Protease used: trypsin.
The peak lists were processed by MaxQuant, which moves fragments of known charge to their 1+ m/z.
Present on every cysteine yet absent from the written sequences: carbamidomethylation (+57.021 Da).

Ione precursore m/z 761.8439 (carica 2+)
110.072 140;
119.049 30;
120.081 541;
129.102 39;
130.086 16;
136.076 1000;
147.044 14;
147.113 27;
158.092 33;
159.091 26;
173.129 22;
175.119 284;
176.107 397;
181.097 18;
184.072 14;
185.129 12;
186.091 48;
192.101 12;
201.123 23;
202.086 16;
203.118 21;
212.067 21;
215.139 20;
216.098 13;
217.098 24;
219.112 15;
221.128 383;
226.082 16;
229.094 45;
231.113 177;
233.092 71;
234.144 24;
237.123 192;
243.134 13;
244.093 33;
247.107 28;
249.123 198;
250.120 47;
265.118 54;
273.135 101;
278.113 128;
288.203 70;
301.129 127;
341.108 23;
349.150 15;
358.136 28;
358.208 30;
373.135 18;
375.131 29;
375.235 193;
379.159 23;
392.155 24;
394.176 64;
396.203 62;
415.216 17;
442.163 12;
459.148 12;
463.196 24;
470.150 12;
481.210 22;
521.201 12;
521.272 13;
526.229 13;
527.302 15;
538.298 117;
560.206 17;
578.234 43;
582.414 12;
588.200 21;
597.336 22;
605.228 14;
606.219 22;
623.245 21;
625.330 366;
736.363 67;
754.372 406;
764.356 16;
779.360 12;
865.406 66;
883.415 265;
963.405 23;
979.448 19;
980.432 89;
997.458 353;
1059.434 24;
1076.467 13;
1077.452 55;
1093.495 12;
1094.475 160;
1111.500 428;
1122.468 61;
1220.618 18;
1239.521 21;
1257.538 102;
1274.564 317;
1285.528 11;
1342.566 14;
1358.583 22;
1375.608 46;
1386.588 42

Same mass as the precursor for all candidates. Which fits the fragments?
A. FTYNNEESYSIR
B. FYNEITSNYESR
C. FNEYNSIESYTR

A, that is, FTYNNEESYSIR. Ion types: b and y; matched: 13 for A, 2 for B and 2 for C.

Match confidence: 99%
Peaks accounted for:
  136.076 immonium Y
  120.081 immonium F
  1111.500 y(9)
  754.372 y(6)
  221.128 a(2)
  625.330 y(5)
  997.458 y(8)
  1274.564 y(10)
  175.119 y(1)
  883.415 y(7)
  249.123 b(2)
  375.235 y(3)
  237.123 internal-TY-CO
  231.113 b(2)-H2O
  1094.475 y(9)-NH3
  278.113 internal-YN
  538.298 y(4)
  1257.538 y(10)-NH3
  980.432 y(8)-NH3
  288.203 y(2)
  736.363 y(6)-H2O
  865.406 y(7)-H2O
  394.176 b(3)-H2O
  265.118 internal-TY
  250.120 internal-YN-CO
  1375.608 y(11)
  229.094 internal-NN
  158.092 y(1)-NH3
  244.093 internal-NE
  358.208 y(3)-NH3
  247.107 internal-TY-H2O
  358.136 internal-NNE
  392.155 internal-YNN
  379.159 internal-TYN
  201.123 internal-SI
  173.129 internal-SI-CO
  1358.583 y(11)-NH3
  623.245 b(5)-NH3
  979.448 y(8)-H2O
  373.135 internal-NEE
  226.082 internal-NE-H2O
  521.272 y(4)-NH3
  526.229 b(4)
  216.098 internal-NE-CO
  1093.495 y(9)-H2O
  521.201 internal-YNNE